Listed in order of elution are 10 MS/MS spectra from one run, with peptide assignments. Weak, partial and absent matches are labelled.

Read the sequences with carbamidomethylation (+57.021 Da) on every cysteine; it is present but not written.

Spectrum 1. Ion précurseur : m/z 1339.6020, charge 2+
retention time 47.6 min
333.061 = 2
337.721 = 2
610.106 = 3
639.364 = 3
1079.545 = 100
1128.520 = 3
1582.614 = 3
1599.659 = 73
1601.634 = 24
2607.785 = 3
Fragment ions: -
Candidate: unassigned

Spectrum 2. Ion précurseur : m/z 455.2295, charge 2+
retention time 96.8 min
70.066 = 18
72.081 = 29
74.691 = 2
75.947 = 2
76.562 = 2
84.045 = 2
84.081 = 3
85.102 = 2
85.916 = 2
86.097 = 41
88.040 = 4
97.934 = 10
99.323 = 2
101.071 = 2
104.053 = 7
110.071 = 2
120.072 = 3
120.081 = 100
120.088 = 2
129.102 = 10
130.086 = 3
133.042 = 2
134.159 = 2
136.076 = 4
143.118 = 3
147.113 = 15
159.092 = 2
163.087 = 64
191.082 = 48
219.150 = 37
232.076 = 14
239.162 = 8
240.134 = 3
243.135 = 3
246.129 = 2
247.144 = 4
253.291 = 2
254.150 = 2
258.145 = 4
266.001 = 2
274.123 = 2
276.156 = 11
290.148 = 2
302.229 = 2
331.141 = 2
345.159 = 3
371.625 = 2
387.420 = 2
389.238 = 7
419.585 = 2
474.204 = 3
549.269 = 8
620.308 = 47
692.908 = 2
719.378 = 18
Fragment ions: -
Candidate: unknown

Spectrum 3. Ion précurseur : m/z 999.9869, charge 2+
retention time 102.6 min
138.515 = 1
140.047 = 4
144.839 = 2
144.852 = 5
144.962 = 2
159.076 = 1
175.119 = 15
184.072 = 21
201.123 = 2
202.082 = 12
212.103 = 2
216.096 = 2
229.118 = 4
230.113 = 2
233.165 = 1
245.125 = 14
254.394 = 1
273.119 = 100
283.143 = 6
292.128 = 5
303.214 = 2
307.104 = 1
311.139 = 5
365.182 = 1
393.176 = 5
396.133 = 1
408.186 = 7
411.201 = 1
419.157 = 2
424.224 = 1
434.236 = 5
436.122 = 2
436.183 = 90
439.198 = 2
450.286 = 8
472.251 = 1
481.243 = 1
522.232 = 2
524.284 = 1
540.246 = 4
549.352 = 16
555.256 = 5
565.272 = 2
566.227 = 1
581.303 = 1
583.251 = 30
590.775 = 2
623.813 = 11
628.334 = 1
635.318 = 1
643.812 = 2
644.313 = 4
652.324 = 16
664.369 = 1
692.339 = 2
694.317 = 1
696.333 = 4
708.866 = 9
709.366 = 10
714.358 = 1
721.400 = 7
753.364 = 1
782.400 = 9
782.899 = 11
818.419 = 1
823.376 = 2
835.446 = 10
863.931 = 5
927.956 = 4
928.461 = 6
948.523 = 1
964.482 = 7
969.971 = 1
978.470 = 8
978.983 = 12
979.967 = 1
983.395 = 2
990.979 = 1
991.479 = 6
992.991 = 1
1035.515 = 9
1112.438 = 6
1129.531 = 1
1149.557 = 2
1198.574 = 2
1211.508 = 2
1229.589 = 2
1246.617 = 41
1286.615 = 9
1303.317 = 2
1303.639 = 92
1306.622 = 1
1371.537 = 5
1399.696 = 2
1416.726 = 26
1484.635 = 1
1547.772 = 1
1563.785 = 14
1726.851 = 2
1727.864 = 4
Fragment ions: -
Candidate: none found

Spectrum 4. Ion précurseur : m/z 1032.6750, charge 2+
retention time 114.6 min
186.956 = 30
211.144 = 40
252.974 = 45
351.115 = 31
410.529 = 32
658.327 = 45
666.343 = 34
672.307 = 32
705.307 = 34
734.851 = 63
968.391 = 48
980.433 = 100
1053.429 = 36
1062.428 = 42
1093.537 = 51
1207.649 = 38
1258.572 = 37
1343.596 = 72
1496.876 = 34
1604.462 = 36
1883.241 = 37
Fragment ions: -
Candidate: no confident match

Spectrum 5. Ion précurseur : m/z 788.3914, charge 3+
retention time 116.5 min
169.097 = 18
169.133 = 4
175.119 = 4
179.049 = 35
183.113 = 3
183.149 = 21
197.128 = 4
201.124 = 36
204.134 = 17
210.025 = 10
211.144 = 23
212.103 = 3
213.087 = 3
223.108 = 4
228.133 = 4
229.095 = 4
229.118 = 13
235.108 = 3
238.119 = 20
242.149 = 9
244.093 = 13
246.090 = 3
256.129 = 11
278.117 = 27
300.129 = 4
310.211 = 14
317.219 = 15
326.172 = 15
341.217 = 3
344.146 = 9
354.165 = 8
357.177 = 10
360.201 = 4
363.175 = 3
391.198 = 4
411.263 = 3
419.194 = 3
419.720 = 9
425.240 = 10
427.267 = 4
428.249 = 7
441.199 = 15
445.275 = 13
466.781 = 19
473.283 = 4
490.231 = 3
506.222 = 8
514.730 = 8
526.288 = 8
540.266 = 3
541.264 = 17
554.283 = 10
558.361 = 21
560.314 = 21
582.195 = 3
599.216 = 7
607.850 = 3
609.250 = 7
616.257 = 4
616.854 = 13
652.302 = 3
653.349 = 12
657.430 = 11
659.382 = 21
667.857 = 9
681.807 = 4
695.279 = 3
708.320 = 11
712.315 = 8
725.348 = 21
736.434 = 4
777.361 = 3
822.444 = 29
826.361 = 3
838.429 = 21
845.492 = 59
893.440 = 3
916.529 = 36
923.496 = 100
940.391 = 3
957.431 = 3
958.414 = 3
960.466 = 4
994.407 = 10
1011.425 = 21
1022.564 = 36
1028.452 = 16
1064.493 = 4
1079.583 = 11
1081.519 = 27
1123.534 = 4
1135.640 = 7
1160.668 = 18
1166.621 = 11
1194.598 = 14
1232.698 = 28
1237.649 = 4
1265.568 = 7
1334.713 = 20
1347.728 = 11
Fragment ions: -
Candidate: none found

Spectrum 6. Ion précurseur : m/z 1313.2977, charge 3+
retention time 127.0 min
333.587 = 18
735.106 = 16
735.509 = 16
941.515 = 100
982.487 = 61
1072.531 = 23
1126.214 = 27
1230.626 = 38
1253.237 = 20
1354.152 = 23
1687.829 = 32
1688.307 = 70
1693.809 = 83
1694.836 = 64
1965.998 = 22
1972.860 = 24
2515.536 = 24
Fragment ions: -
Candidate: no reliable match

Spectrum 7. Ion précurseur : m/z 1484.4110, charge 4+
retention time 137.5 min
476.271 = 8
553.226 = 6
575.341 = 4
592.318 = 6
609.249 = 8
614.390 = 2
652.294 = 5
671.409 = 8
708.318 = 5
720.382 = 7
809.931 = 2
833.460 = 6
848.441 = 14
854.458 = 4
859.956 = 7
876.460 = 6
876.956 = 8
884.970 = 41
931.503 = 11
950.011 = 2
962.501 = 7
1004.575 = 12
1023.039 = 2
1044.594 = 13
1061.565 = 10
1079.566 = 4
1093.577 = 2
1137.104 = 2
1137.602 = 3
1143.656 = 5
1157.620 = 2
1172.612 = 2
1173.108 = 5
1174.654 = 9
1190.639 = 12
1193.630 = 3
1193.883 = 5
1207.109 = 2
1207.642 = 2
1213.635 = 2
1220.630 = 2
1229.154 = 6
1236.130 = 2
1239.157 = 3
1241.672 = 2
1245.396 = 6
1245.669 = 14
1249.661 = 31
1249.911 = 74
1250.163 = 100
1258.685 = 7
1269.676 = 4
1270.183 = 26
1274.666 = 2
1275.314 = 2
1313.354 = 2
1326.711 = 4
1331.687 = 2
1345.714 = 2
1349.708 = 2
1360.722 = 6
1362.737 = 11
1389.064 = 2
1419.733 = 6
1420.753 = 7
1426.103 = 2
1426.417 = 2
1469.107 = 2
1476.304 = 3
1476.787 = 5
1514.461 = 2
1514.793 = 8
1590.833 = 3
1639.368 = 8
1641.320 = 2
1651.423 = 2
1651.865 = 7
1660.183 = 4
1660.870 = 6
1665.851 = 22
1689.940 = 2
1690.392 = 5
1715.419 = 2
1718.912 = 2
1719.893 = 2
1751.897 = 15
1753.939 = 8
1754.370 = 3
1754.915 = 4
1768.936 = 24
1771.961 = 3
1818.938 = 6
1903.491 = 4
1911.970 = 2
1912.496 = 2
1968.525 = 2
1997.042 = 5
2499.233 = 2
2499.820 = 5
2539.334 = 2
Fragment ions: -
Candidate: none found

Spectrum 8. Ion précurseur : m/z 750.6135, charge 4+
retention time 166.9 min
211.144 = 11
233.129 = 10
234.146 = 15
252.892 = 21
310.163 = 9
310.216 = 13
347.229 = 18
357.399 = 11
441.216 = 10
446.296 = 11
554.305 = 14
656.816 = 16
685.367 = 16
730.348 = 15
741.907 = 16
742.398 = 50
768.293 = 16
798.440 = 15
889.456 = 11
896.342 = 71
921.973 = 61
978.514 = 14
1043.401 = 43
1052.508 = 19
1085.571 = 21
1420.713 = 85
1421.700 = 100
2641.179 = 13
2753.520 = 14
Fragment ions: -
Candidate: no reliable match

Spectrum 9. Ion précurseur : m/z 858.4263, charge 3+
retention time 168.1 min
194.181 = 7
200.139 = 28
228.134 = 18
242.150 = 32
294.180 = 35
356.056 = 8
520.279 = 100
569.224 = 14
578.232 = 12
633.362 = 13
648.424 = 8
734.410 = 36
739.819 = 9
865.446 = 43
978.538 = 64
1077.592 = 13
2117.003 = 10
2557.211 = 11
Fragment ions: -
Candidate: not identified

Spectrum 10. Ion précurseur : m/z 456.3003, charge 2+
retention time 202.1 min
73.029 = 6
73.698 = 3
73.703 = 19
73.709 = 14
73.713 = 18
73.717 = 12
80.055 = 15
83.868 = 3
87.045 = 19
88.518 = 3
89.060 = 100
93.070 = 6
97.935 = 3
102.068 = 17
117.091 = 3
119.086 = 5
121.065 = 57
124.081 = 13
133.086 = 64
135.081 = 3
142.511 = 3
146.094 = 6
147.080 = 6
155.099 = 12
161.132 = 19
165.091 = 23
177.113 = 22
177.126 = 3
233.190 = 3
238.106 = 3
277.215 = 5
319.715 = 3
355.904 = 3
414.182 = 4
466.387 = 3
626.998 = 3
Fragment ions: -
Candidate: none found

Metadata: The material is from Nematostella vectensis. Proteolysis was carried out with trypsin. The spectra come from Q Exactive, and fragmentation was by HCD.